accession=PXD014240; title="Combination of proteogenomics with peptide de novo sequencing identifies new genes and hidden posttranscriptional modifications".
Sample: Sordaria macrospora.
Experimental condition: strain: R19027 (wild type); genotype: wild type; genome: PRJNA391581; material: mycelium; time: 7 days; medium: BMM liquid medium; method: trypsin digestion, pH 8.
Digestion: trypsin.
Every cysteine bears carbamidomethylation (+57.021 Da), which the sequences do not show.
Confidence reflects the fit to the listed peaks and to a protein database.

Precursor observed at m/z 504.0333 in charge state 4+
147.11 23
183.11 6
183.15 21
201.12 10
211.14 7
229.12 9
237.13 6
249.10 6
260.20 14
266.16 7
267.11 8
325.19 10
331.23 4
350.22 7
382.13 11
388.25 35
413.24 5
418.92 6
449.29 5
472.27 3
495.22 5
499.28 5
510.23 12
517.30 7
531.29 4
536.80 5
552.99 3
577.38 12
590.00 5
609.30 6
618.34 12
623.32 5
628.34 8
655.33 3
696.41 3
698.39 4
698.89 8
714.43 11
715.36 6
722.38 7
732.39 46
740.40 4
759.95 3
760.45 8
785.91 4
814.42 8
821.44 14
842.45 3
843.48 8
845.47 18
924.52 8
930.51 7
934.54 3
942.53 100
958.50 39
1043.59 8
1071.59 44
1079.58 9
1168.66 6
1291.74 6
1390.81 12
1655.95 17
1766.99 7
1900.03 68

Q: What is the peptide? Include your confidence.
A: LDEHKVIVHPLNTEGALK, firm, 99%

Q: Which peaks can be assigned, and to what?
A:
m/z 183.15: PL-CO internal
m/z 201.12: a2
m/z 211.14: PL internal
m/z 229.12: b2
m/z 237.13: VH internal
m/z 249.10: EH-H2O internal
m/z 260.20: y2
m/z 266.16: HK internal
m/z 267.11: EH internal
m/z 325.19: PLN internal
m/z 331.23: y3
m/z 350.22: IVH internal
m/z 382.13: DEH internal
m/z 388.25: y4
m/z 449.29: VIVH internal
m/z 495.22: b4
m/z 499.28: y5-H2O
m/z 510.23: DEHK internal
m/z 517.30: y5
m/z 531.29: y10-H2O++
m/z 618.34: y6
m/z 623.32: b5
m/z 698.39: b12++
m/z 715.36: y7-NH3
m/z 722.38: b6
m/z 732.39: y7
m/z 740.40: b13-NH3++
m/z 759.95: y14++
m/z 845.47: y8
m/z 924.52: y9-H2O
m/z 934.54: b8
m/z 942.53: y9
m/z 1043.59: a9
m/z 1071.59: b9
m/z 1079.58: y10
m/z 1168.66: b10
m/z 1291.74: y12
m/z 1390.81: y13
m/z 1655.95: y15
m/z 1766.99: y16-H2O
m/z 1900.03: y17

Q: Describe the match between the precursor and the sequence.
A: The calculated m/z comes out at 504.0336, for an error of -0.7 ppm.

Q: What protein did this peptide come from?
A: Large ribosomal subunit protein uL23 N-terminal domain-containing protein (SMACR_07091, A0A8S8ZJ41), residues 70 to 87.

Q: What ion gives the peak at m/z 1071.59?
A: You are looking at b9 at m/z 1071.59, which corresponds to the first 9 residues (LDEHKVIVH), charge 1+.